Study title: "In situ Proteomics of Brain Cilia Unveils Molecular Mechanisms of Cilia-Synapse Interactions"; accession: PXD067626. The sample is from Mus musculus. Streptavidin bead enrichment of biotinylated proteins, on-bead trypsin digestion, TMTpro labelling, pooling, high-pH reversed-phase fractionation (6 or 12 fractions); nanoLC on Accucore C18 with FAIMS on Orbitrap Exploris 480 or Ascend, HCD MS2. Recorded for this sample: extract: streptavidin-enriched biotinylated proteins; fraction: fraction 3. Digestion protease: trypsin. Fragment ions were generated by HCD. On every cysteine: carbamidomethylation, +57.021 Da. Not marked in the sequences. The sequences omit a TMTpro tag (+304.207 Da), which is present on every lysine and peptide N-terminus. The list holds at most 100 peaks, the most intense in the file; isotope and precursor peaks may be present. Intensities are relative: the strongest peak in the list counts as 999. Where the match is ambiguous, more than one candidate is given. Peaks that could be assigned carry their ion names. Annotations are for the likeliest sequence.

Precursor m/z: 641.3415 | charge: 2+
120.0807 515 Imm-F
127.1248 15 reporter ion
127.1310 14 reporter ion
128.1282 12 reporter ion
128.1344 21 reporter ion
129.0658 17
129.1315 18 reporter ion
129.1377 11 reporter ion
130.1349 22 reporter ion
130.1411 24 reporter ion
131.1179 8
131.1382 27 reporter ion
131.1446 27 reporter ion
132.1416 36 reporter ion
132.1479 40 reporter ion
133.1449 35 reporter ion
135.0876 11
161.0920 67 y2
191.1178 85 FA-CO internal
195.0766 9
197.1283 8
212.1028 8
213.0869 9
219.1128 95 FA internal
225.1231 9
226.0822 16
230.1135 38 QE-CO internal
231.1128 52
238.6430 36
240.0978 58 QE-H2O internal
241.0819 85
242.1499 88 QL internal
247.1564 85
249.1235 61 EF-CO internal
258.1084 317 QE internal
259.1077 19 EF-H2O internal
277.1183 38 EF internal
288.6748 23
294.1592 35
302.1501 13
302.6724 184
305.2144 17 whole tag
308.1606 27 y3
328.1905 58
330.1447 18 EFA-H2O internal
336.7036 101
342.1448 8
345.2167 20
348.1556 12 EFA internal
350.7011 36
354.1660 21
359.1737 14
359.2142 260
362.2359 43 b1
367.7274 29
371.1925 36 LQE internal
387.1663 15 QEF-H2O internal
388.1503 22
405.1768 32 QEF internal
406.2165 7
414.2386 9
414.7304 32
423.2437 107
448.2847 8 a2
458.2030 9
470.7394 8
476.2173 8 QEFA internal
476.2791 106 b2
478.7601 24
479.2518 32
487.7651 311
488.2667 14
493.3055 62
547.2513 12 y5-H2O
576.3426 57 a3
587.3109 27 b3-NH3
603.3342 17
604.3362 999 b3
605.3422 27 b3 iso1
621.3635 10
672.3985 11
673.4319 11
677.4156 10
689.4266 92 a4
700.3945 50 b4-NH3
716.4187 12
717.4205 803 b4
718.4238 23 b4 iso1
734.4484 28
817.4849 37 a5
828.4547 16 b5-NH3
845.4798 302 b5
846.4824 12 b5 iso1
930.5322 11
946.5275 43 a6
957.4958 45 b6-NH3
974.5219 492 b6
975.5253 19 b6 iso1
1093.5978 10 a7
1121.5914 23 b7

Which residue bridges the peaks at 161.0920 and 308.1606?
A difference of 147.0686 is observed; it matches phenylalanine (F), residue mass 147.0684.

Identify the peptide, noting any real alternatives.
GNQLQEFAA 0.99

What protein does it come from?
COP9 signalosome complex subunit 4 (Cops4, O88544), residues 275 to 283.

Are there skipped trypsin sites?
No missed cleavages.

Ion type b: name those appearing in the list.
b1, b2, b3, b4, b5, b6 and b7.